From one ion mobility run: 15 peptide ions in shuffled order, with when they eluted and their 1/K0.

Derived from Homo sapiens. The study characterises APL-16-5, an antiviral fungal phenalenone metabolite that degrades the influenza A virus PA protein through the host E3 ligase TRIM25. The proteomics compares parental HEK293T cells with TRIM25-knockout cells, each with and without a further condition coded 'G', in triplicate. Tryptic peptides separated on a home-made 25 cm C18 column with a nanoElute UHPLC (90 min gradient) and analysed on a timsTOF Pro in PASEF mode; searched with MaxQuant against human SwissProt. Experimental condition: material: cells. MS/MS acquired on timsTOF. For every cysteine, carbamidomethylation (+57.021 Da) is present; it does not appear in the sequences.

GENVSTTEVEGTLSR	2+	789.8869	29.4	1.029
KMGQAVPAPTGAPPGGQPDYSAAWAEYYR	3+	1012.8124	54.7	1.002
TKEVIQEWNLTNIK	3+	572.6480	49.0	0.893
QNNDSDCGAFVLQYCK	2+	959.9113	43.9	1.119
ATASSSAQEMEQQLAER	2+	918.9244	36.0	1.109
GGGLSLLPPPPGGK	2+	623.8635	50.5	0.927
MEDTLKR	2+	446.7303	7.4	0.794
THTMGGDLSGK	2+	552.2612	7.8	0.882
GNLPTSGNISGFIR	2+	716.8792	51.3	1.001
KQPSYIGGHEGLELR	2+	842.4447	25.2	1.089
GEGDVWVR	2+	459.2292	24.8	0.824
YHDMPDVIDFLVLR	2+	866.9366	83.2	1.094
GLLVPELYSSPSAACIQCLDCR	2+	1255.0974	74.3	1.317
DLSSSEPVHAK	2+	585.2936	10.5	0.937
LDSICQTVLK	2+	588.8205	55.8	0.917